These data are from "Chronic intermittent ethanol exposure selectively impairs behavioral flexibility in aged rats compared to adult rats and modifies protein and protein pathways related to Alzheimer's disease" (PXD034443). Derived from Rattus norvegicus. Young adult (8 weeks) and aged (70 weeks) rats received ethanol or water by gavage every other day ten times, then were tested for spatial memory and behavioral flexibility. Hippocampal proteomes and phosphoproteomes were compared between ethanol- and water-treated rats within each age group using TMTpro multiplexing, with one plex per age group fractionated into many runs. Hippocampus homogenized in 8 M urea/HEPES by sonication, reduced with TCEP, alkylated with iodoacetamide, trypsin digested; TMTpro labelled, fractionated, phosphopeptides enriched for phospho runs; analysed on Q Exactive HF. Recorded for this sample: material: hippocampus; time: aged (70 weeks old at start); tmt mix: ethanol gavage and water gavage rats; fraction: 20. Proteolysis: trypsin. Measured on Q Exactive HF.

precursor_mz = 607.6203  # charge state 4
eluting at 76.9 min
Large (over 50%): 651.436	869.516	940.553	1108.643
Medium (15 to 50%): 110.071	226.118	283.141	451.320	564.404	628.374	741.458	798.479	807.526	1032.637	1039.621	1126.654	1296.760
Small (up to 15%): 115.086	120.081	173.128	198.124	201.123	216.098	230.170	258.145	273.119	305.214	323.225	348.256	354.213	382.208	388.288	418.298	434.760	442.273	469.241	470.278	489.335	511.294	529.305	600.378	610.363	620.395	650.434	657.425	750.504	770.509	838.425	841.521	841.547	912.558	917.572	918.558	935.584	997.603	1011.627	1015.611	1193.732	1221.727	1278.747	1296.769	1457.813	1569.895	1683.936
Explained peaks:
451.32,y1 +K[TMTpro]
564.40,y2 +L
651.44,y3 +S
750.50,y4 +V
807.53,y5 +G
935.58,y6 +Q
1032.64,y7 +P
442.27,b1 +[TMTpro]-H
529.31,b2 +S
628.37,b3 +V
741.46,b4 +L
798.48,b5 +G
869.52,b6 +A
940.55,b7 +A
1039.62,b8 +V
1126.65,b9 +S
1296.76,b11 +IG
917.57,y6-H2O
918.56,y6-NH3
1015.61,y7-NH3
511.29,b2-H2O
610.36,b3-H2O
1108.64,b9-H2O
1221.73,b10-H2O
1278.75,b11-H2O
600.38,a3
841.52,a6
912.56,a7
1011.63,a8
173.13,internal-SI-CO
198.12,internal-PQ-CO
201.12,internal-SI
226.12,internal-PQ
258.15,internal-AVS
283.14,internal-PQG
382.21,internal-GVPQ
469.24,internal-PQGVS
110.07,imm. H
305.21,cleaved tag
Shortlist: {"[TMTpro]-HSVLGAAVSIGVPQGVSLK[TMTpro]": "very strong"}
Mods: a TMTpro tag on the N-terminus and a TMTpro tag on K19; Theoretical neutral mass: 2426.4506 Da; Error: +0.6 ppm; Intensity explained: 87%; Protein: DnaJ homolog subfamily C member 11 (Dnajc11, A6IUF7); Protein positions: 346-364; Organism: Rattus norvegicus; Observed mass: 2426.452 Da